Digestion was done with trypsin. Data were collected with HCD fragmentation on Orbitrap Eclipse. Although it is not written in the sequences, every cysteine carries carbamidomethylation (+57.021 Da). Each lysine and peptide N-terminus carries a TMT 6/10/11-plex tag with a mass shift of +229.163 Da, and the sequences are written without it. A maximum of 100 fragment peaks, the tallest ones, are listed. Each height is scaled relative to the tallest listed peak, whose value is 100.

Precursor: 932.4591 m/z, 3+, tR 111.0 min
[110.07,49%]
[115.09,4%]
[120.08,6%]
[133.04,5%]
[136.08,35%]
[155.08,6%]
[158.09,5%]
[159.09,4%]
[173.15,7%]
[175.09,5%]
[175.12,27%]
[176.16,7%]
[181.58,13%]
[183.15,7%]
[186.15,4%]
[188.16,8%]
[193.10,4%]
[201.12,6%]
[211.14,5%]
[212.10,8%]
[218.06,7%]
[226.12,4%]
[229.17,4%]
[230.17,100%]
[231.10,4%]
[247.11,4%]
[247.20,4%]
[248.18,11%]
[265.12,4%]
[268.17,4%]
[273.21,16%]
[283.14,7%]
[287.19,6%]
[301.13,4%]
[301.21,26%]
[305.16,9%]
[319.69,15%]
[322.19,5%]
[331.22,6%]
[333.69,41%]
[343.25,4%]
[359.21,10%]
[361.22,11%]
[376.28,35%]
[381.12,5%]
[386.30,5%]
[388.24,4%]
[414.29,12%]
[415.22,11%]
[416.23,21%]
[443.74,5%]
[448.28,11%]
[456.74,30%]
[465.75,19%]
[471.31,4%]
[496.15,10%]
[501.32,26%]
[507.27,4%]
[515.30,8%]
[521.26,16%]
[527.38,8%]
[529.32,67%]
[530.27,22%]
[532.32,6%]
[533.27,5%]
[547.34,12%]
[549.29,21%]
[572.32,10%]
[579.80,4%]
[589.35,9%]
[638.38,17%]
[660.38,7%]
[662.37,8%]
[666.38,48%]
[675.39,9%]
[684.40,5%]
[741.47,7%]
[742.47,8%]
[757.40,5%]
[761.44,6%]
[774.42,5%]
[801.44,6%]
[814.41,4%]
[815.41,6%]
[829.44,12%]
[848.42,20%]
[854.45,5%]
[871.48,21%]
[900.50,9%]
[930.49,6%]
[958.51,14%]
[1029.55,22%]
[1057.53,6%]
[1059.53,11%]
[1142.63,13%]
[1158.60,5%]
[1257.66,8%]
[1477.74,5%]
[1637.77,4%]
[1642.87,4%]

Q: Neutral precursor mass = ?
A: Take the m/z, subtract 1.00728, multiply what remains by 3, and you get 2794.355 Da.

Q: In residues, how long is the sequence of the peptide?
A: The peptide is 23 residues long.

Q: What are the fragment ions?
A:
  110.07 immonium H
  120.08 immonium F
  133.04 immonium C(cam)
  136.08 immonium Y
  155.08 GP internal
  158.09 y1-NH3+
  175.12 y1+
  183.15 PL-CO internal
  211.14 PL internal
  212.10 PN internal
  218.06 CG internal
  226.12 AGP internal
  230.17 tag ion
  231.10 TE internal
  247.11 YT-H2O internal
  265.12 YT internal
  268.17 GPL internal
  283.14 PNA internal
  301.13 HY internal
  305.16 y2-NH3+
  322.19 y2+
  331.22 a1+
  333.69 b4++
  359.21 b1+
  381.12 CGY internal
  388.24 a2+
  415.22 b5++
  416.23 b2+
  456.74 b6-H2O++
  465.75 b6++
  496.15 CGYD internal
  501.32 a3+
  515.30 y4-NH3+
  521.26 b7-H2O++
  529.32 b3+
  530.27 b7++
  532.32 y4+
  572.32 y5-NH3+
  579.80 b8++
  589.35 y5+
  638.38 a4+
  660.38 y6+
  666.38 b4+
  757.40 y7-NH3+
  774.42 y7+
  801.44 a5+
  829.44 b5+
  854.45 y8-NH3+
  871.48 y8+
  930.49 b6+
  958.51 y9+
  1029.55 y10+
  1059.53 b7+
  1142.63 y11+
  1158.60 b8+
  1257.66 y12+
  1477.74 y14+
  1637.77 y15+

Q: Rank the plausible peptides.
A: EGLHYTEVCGYDIASPNAGPLFR (prob. 99%)
Looks chimeric with: GFDLVLGEQPSDK, charge 2, m/z 932.02; its peaks: y1+ 376.28, b3+ 549.29, b4+ 662.37, y4+ 675.39, b5+ 761.44